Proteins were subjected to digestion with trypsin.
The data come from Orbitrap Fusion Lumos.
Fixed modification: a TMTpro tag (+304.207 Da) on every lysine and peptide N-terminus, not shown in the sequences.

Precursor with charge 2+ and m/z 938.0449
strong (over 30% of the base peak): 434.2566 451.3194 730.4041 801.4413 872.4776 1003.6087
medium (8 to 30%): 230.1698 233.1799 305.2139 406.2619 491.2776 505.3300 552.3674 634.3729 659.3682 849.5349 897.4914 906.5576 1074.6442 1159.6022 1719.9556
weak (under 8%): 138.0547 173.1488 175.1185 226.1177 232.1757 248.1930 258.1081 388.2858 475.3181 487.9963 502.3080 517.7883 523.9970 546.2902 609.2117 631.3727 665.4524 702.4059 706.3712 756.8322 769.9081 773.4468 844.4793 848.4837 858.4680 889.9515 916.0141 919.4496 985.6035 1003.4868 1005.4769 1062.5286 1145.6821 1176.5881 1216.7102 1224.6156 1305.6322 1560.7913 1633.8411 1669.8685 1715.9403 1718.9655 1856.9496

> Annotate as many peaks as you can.
226.12 (internal-GPA); 305.21 (intact tag); 406.26 (a1); 434.26 (b1); 451.32 (y1); 491.28 (b2); 502.31 (y7(2+)); 552.37 (y2); 631.37 (a4); 659.37 (b4); 665.45 (y3); 702.41 (a5); 730.40 (b5); 773.45 (a6); 801.44 (b6); 844.48 (a7); 849.53 (y5); 872.48 (b7); 906.56 (y6); 985.60 (y7-18); 1003.61 (y7); 1074.64 (y8); 1145.68 (y9); 1216.71 (y10)

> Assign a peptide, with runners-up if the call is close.
EGPAAAAPGPSLTK, 0.99

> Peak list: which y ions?
y1, y2, y3, y5, y6, y7, y8, y9 and y10.

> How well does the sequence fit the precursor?
Compared with the calculated m/z (938.0452), the error amounts to -0.3 ppm.

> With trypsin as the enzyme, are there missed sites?
Zero.

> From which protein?
LIM and calponin homology domains-containing protein 1 (Limch1, Q3UH68), residues 577 to 590.